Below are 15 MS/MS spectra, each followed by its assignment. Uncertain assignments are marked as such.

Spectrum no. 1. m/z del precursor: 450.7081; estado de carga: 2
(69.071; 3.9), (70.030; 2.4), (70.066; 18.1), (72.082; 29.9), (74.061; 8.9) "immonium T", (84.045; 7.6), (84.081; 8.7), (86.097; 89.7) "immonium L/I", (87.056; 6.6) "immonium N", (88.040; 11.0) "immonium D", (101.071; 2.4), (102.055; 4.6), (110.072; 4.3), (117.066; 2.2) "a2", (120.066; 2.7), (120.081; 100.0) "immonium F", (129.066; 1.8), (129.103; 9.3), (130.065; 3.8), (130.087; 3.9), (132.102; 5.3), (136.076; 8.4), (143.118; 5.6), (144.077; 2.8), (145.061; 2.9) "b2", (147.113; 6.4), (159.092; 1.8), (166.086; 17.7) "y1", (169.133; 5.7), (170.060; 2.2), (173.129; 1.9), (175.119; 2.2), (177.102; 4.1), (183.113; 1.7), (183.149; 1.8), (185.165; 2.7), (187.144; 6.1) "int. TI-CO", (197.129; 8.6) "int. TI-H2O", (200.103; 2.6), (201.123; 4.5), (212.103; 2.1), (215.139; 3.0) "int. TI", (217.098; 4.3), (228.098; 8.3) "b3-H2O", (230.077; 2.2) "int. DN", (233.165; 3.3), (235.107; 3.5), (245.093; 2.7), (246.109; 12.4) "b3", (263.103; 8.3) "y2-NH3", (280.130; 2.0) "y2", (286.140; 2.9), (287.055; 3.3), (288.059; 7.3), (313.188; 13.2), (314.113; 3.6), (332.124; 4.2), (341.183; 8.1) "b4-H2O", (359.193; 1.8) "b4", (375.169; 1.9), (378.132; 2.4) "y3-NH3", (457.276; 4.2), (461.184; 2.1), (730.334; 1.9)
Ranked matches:
1) SGTIFDNF (firm, 98%)
PTMs: none
Molecular formula: C41H57N9O14
Monoisotopic mass: 899.4025 Da
Matched intensity: 57%
Neutral mass: 899.402 Da

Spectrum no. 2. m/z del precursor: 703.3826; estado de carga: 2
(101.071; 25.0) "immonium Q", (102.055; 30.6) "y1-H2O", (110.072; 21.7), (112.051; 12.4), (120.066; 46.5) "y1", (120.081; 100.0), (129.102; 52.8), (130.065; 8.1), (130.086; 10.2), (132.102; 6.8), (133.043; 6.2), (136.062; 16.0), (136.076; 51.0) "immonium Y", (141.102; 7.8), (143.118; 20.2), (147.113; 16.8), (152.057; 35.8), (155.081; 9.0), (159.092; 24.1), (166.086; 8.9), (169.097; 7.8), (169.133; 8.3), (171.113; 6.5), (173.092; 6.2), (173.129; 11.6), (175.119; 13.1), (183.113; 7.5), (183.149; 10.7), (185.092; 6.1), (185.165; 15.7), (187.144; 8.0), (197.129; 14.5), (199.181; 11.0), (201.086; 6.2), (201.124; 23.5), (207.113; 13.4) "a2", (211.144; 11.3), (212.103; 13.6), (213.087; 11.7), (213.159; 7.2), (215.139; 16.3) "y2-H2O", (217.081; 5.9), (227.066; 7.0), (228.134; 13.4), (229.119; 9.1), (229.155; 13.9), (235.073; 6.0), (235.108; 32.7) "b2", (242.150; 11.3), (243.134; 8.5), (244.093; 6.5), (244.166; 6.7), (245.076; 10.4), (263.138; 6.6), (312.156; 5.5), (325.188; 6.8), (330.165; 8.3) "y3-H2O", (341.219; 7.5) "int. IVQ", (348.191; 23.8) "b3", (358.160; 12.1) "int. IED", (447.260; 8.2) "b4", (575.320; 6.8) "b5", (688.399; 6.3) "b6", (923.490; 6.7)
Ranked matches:
1) AYIVQLQIEDLT (firm, 99%)
PTMs: none
Molecular formula: C64H104N14O21
Monoisotopic mass: 1404.7500 Da
Matched intensity: 30%
Neutral mass: 1404.751 Da

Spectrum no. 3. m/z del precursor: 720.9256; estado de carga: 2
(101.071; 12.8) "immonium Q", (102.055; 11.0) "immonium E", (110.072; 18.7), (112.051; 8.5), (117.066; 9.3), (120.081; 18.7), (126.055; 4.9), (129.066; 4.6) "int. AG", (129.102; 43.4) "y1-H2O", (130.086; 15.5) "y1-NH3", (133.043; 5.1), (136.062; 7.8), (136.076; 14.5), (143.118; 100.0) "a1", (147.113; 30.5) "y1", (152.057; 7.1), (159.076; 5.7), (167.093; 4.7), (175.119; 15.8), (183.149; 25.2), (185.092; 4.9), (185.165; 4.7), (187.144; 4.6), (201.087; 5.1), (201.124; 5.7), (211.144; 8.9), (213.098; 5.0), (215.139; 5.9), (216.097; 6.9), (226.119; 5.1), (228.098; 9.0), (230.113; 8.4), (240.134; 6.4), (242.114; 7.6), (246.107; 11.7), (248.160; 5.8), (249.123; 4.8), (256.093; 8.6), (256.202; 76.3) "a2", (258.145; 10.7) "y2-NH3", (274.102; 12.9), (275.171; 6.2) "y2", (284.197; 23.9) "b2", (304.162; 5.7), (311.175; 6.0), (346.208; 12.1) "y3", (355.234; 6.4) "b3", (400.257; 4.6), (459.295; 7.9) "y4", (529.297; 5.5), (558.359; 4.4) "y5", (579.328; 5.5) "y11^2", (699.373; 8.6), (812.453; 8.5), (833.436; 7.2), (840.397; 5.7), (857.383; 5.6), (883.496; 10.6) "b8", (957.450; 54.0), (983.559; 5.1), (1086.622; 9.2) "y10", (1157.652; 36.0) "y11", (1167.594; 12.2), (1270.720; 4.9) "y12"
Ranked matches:
1) [+57.0215]-IIAGDKEVVIAQK (fair, 80%)
Neutral mass: 1439.837 Da

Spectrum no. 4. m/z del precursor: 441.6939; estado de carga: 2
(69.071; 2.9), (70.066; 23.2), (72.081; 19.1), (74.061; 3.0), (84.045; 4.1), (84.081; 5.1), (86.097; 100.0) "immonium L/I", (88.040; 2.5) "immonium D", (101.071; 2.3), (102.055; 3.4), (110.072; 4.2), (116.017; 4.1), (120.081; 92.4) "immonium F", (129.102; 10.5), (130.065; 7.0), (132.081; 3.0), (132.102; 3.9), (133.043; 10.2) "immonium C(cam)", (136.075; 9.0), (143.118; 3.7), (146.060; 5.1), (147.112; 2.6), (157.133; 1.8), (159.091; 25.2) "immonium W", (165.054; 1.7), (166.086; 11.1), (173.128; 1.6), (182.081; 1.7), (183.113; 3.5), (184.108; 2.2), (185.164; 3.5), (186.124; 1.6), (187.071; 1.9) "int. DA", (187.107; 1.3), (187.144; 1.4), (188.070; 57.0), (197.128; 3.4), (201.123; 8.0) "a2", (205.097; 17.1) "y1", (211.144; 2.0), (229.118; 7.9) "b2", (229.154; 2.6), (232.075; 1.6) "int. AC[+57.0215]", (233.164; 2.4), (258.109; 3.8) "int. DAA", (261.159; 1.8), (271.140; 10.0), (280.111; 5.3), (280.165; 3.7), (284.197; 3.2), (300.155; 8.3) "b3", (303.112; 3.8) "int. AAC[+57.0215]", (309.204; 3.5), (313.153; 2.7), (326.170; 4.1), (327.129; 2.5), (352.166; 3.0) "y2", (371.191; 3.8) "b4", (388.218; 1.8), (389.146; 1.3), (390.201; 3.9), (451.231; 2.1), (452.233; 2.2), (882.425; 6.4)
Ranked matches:
1) LDAAC[+57.0215]FW (tentative, 60%)
Neutral mass: 881.373 Da

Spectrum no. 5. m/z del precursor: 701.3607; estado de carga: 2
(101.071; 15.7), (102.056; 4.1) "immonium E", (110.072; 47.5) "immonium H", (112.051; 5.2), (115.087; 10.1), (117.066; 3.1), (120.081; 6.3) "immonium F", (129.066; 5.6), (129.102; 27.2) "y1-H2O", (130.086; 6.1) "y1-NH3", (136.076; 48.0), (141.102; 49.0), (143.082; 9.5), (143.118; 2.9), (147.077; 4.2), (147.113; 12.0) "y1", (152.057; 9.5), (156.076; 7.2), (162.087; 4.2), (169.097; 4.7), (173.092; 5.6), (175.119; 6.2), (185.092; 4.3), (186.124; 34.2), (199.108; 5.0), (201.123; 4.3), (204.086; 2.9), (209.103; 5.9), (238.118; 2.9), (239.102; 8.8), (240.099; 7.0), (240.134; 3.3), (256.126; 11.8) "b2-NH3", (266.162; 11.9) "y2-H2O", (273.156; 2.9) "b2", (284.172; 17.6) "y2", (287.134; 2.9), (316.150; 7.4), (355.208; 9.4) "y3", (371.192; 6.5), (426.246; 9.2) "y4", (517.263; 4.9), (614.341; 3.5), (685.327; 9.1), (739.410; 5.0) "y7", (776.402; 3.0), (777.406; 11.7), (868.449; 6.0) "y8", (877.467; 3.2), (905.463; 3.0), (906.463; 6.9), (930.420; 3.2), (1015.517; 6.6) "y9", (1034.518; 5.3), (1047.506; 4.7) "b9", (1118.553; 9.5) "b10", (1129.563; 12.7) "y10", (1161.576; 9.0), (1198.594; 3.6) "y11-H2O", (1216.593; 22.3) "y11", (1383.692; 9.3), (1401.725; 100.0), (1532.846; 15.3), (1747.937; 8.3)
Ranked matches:
1) K[+57.0215]SNFEEALAAHK (tentative, 55%)
2) [+57.0215]-KSNFEEALAAHK (speculative, 35%)
Neutral mass: 1400.707 Da

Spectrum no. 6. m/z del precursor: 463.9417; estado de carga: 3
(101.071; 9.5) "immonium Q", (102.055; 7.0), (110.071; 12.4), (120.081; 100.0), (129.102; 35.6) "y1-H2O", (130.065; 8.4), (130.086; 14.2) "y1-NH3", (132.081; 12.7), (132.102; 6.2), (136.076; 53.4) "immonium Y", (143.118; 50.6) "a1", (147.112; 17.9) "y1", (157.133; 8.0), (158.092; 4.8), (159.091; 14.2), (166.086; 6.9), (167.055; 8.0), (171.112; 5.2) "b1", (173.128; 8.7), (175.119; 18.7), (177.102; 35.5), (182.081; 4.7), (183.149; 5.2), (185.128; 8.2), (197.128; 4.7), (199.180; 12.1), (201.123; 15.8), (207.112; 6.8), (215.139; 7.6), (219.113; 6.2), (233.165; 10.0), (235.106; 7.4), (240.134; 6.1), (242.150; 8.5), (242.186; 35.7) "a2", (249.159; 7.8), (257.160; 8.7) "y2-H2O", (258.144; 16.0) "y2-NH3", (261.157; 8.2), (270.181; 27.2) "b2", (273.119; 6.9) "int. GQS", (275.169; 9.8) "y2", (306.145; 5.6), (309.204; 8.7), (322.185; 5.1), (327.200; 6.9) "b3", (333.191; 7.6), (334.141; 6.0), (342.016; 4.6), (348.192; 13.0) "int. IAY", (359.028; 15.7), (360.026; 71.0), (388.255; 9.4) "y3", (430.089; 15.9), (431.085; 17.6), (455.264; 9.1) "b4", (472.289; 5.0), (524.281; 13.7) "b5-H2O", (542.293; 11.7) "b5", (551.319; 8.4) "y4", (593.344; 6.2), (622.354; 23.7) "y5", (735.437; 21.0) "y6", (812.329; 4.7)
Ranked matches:
1) [+57.0215]-LVGQSIIAYLQK (good, 85%)
PTMs: carbamidomethylation on the N-terminus
Molecular formula: C64H108N16O18
Monoisotopic mass: 1388.8028 Da
Matched intensity: 43%
Neutral mass: 1388.803 Da

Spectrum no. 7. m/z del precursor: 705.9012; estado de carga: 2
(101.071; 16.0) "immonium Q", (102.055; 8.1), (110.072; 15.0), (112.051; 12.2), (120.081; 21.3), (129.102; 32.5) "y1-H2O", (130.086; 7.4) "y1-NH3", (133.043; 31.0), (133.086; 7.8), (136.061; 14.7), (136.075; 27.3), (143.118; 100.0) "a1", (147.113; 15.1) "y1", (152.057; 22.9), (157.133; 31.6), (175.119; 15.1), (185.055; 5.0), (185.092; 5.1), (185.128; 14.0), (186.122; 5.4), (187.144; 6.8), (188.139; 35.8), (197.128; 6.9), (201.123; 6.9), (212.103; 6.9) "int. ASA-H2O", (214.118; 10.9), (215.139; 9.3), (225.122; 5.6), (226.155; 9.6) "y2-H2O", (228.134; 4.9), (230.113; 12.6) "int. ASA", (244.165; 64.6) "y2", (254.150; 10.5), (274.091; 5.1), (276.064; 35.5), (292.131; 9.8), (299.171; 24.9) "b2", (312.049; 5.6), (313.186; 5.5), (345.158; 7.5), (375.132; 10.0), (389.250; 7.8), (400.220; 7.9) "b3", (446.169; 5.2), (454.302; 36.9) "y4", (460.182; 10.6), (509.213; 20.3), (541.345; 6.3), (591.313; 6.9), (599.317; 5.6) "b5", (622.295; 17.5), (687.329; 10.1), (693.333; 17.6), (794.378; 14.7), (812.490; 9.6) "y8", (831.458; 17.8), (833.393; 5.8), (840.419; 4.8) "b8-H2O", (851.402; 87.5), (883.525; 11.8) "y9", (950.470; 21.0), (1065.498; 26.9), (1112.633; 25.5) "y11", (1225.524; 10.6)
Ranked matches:
1) [+57.0215]-LQTQASATVPIPK (fair, 70%)
Neutral mass: 1409.788 Da

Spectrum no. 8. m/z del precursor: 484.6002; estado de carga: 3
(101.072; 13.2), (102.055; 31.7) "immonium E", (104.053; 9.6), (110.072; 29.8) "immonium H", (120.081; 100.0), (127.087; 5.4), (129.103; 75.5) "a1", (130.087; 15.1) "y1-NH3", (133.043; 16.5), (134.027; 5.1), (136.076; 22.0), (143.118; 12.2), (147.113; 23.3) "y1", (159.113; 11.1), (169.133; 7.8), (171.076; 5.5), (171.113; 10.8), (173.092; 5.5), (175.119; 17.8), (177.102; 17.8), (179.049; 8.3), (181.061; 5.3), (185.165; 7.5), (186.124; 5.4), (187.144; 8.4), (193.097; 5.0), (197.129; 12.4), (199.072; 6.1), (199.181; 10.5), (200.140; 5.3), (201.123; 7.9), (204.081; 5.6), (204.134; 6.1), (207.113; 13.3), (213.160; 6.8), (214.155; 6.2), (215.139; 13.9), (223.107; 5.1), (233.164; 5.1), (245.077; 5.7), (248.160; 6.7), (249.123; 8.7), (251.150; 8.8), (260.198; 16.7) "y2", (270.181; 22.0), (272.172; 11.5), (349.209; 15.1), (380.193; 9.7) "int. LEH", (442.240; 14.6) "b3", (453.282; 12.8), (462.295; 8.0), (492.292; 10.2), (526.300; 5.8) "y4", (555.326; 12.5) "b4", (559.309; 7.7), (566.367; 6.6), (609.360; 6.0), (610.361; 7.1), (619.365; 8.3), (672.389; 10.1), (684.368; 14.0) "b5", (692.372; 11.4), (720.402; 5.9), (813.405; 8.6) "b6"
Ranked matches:
1) [+57.0215]-VRELEELEHLK (tentative, 45%)
2) VRE[+57.0215]LEELEHLK (speculative, 15%)
Neutral mass: 1450.779 Da

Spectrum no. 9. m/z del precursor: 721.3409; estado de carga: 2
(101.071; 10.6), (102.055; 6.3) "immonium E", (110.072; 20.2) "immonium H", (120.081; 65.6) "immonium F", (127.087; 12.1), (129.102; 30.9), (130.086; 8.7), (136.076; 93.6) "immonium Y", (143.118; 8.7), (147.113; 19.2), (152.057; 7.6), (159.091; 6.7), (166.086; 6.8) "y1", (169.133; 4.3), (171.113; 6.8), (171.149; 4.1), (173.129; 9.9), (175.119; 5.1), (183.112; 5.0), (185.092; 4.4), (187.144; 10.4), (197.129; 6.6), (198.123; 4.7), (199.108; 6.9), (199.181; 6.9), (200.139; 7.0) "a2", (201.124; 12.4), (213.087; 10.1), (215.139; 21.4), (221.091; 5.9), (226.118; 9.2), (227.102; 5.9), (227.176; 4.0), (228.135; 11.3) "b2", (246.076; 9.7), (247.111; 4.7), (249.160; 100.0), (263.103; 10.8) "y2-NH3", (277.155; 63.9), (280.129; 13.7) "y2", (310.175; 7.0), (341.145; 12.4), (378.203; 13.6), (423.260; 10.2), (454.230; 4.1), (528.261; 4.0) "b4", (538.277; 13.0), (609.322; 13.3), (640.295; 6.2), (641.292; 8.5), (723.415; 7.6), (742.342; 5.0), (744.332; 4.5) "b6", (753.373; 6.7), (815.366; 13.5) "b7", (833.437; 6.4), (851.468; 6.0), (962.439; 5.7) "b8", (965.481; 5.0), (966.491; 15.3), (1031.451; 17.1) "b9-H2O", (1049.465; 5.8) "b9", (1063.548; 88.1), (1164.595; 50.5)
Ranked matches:
1) NLYHSEAFSINF (good, 95%)
PTMs: none
Molecular formula: C67H92N16O20
Monoisotopic mass: 1440.6674 Da
Matched intensity: 29%
Neutral mass: 1440.667 Da

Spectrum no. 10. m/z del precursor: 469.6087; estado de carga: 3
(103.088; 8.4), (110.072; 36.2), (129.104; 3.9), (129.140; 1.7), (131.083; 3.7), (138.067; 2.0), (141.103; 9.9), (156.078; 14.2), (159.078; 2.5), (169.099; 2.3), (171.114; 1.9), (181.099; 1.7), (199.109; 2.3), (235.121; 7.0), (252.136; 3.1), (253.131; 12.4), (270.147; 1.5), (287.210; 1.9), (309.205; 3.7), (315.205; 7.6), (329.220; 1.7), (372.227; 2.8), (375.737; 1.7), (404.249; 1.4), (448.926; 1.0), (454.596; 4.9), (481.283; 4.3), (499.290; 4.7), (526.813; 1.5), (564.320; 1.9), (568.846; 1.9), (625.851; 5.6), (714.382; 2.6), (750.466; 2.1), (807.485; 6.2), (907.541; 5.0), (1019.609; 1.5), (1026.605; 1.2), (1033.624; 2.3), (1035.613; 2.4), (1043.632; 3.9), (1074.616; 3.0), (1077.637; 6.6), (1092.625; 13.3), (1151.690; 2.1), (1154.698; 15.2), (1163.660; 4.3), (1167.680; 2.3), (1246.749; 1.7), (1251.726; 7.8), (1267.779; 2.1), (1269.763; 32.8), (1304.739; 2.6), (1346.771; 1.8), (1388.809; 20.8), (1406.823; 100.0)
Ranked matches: none found
Neutral mass: 1405.804 Da

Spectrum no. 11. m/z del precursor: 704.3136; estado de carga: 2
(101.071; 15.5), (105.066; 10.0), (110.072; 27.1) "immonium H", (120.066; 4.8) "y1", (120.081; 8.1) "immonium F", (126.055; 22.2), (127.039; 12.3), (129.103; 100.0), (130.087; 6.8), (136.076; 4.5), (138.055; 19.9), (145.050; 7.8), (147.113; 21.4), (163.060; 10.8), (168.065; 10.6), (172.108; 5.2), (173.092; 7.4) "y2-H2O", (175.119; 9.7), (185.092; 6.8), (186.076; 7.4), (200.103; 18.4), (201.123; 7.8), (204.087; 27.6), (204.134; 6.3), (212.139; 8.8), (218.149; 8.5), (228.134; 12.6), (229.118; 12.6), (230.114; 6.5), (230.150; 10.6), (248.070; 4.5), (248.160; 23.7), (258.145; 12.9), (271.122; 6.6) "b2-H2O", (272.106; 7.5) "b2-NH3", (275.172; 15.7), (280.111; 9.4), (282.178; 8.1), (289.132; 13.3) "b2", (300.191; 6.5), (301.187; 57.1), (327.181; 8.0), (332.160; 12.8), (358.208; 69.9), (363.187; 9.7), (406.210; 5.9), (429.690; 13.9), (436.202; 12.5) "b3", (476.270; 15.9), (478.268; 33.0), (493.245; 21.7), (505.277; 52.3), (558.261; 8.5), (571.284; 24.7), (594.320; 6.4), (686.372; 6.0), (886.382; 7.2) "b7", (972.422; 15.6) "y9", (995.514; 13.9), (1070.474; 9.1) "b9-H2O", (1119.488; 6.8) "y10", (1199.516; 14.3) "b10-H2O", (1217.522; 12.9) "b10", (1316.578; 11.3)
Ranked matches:
1) KC[+57.0215]FPESHTTEAT (good, 90%)
PTMs: carbamidomethylation on C2
Molecular formula: C59H90N16O22S
Monoisotopic mass: 1406.6136 Da
Matched intensity: 15%
Neutral mass: 1406.613 Da

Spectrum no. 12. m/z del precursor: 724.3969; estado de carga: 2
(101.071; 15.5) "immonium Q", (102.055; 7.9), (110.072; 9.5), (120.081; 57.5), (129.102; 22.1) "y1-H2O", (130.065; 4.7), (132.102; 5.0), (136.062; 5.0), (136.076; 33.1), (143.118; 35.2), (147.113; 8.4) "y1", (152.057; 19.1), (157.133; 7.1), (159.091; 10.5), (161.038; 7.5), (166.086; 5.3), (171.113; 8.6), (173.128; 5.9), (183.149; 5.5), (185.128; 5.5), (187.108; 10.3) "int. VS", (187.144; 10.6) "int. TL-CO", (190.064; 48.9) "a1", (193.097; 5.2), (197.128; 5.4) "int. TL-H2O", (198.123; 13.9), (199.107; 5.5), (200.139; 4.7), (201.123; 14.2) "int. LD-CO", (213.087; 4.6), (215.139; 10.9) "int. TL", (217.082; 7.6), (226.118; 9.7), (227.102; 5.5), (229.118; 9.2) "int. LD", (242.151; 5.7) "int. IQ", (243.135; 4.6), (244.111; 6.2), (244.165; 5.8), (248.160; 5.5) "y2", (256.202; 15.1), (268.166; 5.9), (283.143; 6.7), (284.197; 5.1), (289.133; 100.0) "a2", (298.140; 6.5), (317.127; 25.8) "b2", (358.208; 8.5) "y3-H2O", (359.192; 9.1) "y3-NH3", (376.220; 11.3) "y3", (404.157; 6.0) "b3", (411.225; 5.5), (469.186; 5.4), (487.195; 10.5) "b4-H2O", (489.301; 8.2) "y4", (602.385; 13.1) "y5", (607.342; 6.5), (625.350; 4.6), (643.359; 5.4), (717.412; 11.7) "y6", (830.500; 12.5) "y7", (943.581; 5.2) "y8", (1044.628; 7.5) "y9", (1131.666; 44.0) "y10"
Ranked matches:
1) [+57.0215]-C[+57.0215]VSTLLDLIQTK (tentative, 60%)
Neutral mass: 1446.779 Da

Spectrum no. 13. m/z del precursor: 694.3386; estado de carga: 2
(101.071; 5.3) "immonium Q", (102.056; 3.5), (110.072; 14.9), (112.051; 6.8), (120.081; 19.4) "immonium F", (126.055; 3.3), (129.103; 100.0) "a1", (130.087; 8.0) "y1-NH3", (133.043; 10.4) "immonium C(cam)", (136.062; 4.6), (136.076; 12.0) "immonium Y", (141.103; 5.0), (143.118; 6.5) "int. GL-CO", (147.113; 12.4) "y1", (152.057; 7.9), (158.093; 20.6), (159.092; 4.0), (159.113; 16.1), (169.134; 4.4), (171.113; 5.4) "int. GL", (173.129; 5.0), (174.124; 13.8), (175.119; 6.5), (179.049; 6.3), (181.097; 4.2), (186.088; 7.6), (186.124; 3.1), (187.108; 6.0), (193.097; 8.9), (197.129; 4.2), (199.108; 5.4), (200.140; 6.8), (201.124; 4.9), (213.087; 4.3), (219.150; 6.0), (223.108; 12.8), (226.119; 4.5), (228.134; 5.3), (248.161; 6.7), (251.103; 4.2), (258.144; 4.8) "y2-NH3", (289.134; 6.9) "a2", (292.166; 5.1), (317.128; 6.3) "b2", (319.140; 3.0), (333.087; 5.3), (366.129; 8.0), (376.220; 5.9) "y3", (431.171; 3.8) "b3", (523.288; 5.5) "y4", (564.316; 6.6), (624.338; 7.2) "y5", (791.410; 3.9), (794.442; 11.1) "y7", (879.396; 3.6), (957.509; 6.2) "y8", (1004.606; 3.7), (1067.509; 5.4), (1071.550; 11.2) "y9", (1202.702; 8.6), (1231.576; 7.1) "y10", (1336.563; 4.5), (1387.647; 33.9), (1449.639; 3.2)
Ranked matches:
1) [+57.0215]-VC[+57.0215]NYGLTFTQK (good, 90%)
PTMs: carbamidomethylation on the N-terminus and carbamidomethylation on C2
Molecular formula: C61H94N16O19S
Monoisotopic mass: 1386.6602 Da
Matched intensity: 45%
Neutral mass: 1386.663 Da

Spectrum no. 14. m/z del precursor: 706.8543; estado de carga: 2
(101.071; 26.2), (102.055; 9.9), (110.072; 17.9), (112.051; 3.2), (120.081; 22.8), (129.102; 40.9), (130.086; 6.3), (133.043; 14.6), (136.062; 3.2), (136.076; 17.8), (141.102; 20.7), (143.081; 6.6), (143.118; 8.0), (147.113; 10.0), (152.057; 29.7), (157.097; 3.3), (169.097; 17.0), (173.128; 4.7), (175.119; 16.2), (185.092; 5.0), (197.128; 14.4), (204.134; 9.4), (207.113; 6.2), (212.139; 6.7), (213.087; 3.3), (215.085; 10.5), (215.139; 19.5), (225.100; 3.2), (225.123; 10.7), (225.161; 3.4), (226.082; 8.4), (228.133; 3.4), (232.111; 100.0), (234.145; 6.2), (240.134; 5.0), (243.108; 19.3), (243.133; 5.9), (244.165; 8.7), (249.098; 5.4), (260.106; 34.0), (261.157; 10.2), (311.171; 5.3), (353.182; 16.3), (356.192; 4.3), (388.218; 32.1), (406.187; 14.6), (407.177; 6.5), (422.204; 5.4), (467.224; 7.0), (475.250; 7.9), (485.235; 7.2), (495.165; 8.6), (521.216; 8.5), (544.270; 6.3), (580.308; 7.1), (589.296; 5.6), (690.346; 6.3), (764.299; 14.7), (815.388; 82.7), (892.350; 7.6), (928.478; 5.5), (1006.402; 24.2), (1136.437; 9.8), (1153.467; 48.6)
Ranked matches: not identified
Neutral mass: 1411.694 Da

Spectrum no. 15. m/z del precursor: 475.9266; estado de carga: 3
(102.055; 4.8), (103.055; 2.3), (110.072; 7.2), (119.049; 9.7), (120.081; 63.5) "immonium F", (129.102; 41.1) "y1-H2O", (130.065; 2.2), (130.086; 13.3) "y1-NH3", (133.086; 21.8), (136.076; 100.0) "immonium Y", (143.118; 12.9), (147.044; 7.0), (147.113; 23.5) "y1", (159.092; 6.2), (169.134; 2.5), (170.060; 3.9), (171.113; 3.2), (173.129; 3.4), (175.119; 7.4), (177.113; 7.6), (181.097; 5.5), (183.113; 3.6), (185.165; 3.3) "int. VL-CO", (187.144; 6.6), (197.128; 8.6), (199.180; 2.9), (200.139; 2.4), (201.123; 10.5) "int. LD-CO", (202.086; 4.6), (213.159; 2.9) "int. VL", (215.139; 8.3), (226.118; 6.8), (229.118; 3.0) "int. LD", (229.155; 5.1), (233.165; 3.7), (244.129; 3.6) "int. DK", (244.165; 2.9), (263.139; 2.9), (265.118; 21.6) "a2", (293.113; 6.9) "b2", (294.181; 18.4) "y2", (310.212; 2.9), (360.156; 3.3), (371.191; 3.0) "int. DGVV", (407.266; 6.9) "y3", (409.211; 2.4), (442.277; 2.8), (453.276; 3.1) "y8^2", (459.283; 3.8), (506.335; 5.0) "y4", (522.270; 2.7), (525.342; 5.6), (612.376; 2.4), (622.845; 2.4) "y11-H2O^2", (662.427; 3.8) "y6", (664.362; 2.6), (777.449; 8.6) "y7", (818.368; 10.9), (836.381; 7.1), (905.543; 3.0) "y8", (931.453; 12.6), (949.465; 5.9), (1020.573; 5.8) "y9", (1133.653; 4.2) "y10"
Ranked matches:
1) YQ[+0.9840]LDKDGVVLFK (firm, 98%)
PTMs: deamidation on Q2
Molecular formula: C67H104N14O20
Monoisotopic mass: 1424.7551 Da
Matched intensity: 61%
Neutral mass: 1424.758 Da

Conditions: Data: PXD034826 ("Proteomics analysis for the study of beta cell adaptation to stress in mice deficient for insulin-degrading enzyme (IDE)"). The sample was taken from Mus musculus. The study asks how deficiency of insulin-degrading enzyme (IDE) affects protein homeostasis and the unfolded protein response in pancreatic beta cells. Islets from three IDE knockout and three wild-type non-obese diabetic (NOD) mice were compared by label-free proteomics, each sample injected three times. The protein sample was treated with trypsin for digestion. The mass spectrometer used for acquisition was timsTOF. These are deconvoluted peaks, so an ion of higher charge, the precursor included, can appear at its 1+ m/z.